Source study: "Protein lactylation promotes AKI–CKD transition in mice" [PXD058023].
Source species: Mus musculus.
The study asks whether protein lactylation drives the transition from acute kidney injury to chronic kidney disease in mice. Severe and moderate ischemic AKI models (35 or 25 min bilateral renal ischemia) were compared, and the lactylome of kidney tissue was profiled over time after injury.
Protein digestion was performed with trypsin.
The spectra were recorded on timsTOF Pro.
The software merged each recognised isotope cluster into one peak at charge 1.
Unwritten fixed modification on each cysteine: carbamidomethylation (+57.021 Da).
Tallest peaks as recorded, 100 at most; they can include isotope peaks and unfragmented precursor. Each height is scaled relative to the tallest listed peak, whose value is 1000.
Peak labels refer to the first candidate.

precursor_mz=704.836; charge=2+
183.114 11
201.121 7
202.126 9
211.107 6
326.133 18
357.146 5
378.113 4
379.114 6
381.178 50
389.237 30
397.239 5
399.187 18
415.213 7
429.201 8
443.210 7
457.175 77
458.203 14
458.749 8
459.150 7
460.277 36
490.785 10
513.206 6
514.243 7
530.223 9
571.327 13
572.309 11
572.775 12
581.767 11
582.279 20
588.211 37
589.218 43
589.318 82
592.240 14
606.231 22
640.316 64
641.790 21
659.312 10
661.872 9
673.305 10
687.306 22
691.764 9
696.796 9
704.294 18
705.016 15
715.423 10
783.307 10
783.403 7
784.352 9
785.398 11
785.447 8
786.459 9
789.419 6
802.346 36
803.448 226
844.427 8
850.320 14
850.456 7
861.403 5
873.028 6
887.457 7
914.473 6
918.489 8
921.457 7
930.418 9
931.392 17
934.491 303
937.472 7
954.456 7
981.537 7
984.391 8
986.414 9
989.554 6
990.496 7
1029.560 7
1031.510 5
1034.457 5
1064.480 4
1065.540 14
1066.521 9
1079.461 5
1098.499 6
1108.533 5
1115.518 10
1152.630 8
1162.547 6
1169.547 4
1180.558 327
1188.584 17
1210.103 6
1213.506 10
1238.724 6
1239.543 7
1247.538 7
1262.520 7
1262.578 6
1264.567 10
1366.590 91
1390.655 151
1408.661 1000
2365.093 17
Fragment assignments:
389.237,y(3) +LEK
460.277,y(4) +A
589.318,y(5) +E
803.448,y(6) +K[+86.0368]
934.491,y(7) +M
1065.540,y(8) +M
1180.558,y(9) +D
640.316,y(10)^2 +V
606.231,b(5)
1262.578,b(10)
785.447,y(6)-H2O
458.749,y(7)-H2O^2
1162.547,y(9)-H2O
211.107,b(2)-H2O
326.133,b(3)-H2O
457.175,b(4)-H2O
588.211,b(5)-H2O
802.346,b(6)-H2O
931.392,b(7)-H2O
1115.518,b(9)-H2O
201.121,a(2)
1408.661,prec
378.113,int. DMM
443.210,int. EALE
Interpretation: EVDMMK[+86.0368]EALEK
How sure: probable, 90%
Theoretical neutral mass: 1407.6626 Da
Share of listed intensity explained: 70%
Backbone bonds with an ion: 9 of 10
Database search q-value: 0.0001
Source protein: N(G),N(G)-dimethylarginine dimethylaminohydrolase 1 (Ddah1, Q9CWS0)
Species: Mus musculus
Observed mass: 1407.657 Da
Stretches of unproven order: L9-E10